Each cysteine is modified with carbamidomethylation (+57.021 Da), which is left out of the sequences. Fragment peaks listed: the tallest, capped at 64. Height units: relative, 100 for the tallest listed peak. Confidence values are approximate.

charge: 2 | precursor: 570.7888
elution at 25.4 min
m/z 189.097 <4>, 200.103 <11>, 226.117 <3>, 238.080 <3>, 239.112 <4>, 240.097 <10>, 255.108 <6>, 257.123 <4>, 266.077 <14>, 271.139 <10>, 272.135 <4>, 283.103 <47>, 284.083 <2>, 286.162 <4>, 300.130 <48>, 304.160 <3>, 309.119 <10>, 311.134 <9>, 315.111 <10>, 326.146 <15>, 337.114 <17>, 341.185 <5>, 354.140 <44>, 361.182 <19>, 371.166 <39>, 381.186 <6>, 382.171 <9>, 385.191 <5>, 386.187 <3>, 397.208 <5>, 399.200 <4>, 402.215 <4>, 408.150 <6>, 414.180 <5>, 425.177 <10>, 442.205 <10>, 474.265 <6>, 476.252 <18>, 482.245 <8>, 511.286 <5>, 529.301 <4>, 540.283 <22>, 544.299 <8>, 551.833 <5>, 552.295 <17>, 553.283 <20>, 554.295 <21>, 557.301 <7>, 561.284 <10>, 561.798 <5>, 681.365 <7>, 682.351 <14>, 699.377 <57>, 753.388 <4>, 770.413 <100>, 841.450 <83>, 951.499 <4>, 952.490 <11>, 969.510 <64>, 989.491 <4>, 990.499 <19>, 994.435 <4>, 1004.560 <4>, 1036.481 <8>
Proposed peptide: (+43.01)-QQAAQPLGER 99%
Modified residues: carbamylation on the N-terminus
Bond coverage: 8 of 9
Residues the ladder does not order: E9-R10
Peak labels:
200.103  int(QA)
226.117  int(QP)
271.139  int(QAA)
272.135  a2
283.103  b2-NH3
286.162  y5^2+
300.130  b2
304.160  y2
341.185  y6-H2O^2+
354.140  b3-NH3
361.182  y3
371.166  b3
397.208  int(PLGE)
399.200  int(QAAQ)
425.177  b4-NH3
442.205  b4
474.265  y4
476.252  y9-H2O^2+
554.295  y5-NH3
681.365  y6-H2O
682.351  y6-NH3
699.377  y6
753.388  y7-NH3
770.413  y7
841.450  y8
951.499  y9-H2O
952.490  y9-NH3
969.510  y9

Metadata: The biological material was derived from Homo sapiens. Experimental condition: strain: BT-474; material: cultured breast cancer cells; extract: full proteome, hydrophilic strong anion exchange fractionation; fraction: 4. The protein sample was treated with trypsin for digestion. Fragmentation | HCD.